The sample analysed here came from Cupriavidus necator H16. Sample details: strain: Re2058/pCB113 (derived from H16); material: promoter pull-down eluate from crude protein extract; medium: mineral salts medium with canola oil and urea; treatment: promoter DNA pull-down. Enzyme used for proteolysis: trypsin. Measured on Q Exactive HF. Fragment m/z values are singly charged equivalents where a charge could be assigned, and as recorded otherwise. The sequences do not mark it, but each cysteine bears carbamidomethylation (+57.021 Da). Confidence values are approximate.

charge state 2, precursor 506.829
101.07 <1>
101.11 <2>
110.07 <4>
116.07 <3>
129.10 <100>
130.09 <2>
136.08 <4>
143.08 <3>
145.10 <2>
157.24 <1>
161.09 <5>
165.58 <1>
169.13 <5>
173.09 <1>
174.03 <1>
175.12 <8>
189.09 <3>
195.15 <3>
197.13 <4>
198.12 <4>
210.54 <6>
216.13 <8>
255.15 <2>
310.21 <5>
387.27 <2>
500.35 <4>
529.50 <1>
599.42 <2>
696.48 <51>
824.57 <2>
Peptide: TSKPVLLVR
Estimated confidence: 99%
PTMs: none
Molecular formula: C46H85N13O12
Monoisotopic mass: 1011.6441 Da
Intensity explained: 35%
Bonds covered: 6 of 8
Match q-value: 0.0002
Observed mass: 1011.643 Da
Order taken from the database: T1-S2, L7-V8
Labelled peaks: 696.48 [y6] | 175.12 [y1] | 161.09 [a2] | 310.21 [internal-PVL] | 500.35 [y4] | 189.09 [b2] | 599.42 [y5] | 101.11 [immonium K] | 387.27 [y3] | 824.57 [y7]